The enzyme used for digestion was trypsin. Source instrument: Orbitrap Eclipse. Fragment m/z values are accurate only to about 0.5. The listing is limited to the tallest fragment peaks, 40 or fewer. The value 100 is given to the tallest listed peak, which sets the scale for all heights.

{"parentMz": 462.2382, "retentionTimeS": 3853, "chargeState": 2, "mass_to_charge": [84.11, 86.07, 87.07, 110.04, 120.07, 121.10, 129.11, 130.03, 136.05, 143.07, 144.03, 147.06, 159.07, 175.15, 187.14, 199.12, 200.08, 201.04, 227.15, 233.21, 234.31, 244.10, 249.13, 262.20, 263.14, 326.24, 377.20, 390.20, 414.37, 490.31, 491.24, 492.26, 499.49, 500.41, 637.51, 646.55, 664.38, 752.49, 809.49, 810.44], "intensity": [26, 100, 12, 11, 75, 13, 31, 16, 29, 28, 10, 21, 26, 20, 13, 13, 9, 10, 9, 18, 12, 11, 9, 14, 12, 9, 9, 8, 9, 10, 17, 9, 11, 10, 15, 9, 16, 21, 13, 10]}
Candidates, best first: {"SSSISSIDK": 0.90}
Elemental formula: C37H66N10O17; Theoretical neutral mass: 922.4607 Da; Error: +1.2 ppm; Backbone bonds with an ion: 1 of 8; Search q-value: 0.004
Fragment assignments: 175.15 b2 +SS | 129.11 y1-18 | 147.06 y1 or a2 | 244.10 b3-18 or y2-18 | 262.20 y2 or b3 | 86.07 immonium L/I